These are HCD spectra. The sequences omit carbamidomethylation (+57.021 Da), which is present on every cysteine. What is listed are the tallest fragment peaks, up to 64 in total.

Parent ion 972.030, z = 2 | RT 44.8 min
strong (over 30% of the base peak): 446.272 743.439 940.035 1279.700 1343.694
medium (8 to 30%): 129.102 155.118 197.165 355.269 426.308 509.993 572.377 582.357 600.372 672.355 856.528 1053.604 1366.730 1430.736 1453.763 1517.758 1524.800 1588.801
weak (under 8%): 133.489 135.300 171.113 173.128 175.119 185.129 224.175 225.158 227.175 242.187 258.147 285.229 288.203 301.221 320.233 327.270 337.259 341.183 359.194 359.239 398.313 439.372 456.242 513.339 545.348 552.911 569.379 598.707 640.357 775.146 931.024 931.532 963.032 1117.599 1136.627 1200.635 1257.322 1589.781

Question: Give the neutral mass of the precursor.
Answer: The expression (m/z − 1.00728) × 2 evaluates to 1942.045 Da.

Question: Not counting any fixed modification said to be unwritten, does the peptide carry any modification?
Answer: Yes, the peptide has oxidation on M9.

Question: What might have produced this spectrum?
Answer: KIIASSPEM[+15.9949]NLPTVSALR (prob. 0.99)

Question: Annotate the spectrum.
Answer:
y1 175.119
y2 288.203
y3 359.239
y4 446.272
y5 545.348
y7 743.439
y8 856.528
y10 1117.599
y12 1343.694
y12++ 672.355
y13 1430.736
y14 1517.758
y15 1588.801
b2 242.187
b3 355.269
b4 426.308
b5 513.339
b6 600.372
b11 1200.635
y10-CH4SO 1053.604
y12-CH4SO 1279.700
y12-CH4SO++ 640.357
y13-CH4SO 1366.730
y14-CH4SO 1453.763
y15-CH4SO 1524.800
b2-H2O 224.175
b2-NH3 225.158
b3-H2O 337.259
b6-H2O 582.357
b11-CH4SO 1136.627
a3 327.270
a4 398.313
a6 572.377
precursor-CH4SO++ 940.035
precursor-H2O++ 963.032
internal IA 185.129
internal II 227.175
internal VSA 258.147
internal IASS 359.194
internal PTVSA 456.242

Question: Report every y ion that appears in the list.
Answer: y1, y2, y3, y4, y5, y7, y8, y10, y12, y13, y14 and y15.